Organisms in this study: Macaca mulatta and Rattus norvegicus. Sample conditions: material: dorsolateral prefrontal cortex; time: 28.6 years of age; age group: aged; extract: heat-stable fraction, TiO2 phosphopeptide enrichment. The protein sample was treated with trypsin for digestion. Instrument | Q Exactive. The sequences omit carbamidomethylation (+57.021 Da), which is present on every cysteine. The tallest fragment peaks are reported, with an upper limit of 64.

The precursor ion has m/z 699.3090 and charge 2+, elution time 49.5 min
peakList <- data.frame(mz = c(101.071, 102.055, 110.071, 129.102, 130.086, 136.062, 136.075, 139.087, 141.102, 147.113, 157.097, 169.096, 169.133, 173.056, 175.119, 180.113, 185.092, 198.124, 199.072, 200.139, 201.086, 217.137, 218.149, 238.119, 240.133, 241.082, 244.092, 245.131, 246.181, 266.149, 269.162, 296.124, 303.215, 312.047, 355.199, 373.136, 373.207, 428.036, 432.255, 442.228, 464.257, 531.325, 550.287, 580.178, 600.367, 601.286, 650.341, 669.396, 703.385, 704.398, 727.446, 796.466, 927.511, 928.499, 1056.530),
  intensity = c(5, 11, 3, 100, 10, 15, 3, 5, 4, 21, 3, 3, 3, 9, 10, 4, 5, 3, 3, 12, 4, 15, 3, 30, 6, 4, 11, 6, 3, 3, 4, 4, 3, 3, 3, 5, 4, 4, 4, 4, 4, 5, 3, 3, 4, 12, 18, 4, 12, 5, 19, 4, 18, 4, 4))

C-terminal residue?
Residue: lysine (K).

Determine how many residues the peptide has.
12 residues in total.

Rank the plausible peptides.
1. DGAEMS(+79.97)PVVERK	0.99

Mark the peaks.
129.102 (y1-H2O) | 147.113 (y1) | 727.446 (y6) | 927.511 (y8-H3PO4) | 102.055 (imm. E) | 244.092 (b3) | 130.086 (y1-NH3) | 173.056 (b2) | 531.325 (y4) | 373.136 (b4) | 464.257 (y8-H3PO4++) | 432.255 (y3) | 796.466 (y7-H3PO4) | 303.215 (y2)